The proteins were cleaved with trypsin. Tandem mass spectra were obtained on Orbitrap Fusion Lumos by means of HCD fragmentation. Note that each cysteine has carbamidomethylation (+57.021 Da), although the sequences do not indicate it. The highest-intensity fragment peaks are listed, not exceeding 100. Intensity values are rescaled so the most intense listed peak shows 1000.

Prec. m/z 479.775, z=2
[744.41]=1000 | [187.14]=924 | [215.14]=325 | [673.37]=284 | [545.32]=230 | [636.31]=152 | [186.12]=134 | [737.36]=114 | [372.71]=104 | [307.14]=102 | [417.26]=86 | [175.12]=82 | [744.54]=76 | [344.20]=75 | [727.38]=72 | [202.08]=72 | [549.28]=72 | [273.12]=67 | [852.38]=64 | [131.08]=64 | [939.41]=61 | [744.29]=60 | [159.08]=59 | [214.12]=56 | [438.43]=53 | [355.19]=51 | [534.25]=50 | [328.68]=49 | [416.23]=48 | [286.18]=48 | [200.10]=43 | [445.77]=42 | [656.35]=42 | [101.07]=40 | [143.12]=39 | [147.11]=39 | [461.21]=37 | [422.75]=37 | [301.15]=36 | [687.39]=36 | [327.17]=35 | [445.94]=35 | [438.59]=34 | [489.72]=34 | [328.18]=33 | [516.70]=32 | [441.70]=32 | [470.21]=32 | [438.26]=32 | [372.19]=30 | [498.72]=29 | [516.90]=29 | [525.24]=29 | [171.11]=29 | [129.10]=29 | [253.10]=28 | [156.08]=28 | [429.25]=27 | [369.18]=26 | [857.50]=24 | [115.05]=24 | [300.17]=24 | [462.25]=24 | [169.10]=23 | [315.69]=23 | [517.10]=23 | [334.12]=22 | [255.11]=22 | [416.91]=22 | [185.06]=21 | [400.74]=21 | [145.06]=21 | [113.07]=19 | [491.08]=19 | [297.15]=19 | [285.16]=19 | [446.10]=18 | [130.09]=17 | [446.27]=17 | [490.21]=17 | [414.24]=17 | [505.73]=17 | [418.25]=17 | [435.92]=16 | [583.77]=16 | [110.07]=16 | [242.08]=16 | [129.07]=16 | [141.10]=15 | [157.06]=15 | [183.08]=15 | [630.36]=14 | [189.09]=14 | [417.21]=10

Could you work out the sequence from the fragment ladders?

Given a precursor m/z of 479.775 and a charge of 2+, the neutral mass equals 957.535 Da.

y ions: C-terminus first, starting mass water plus a proton (19.018):
y1 175.12: +156.10 = R
y ion 417.26: +242.14 = a gap (could be E + L/I, or K + N, in either order)
y ion 545.32: +128.06 = Q
y ion 673.37: +128.05 = Q
y ion 744.41: +71.04 = A
y ion 857.50: +113.09 = L/I
What is left from the last y ion to MH+: 101.04 = T

b ladder (N-terminus first), start = proton (1.007):
b2 215.14: +214.13 = a gap (could be L/I + T, in either order)
b3 286.18: +71.04 = A
b4 414.24: +128.06 = Q
From the end of the b ladder to the whole peptide (MH+, less water): 526.29 = a gap that this step does not resolve

Partial sequence: TLAQQ[242.14]R. L = Leu or Ile.

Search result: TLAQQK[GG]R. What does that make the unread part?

Gap 242.14 -> K[GG] (242.138)
Total: 957.536 Da calculated, 957.535 Da from the precursor.

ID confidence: 0.99
Fragment assignments:
y1	175.12
y2	417.26
y3	545.32
y4	673.37
y5	744.41
y5^2	372.71
y6	857.50
y6^2	429.25
b2	215.14
b3	286.18
b4	414.24
y4-17	656.35
y4-17^2	328.68
y5-17	727.38
a2	187.14
internal-AQ	200.10
imm Q	101.07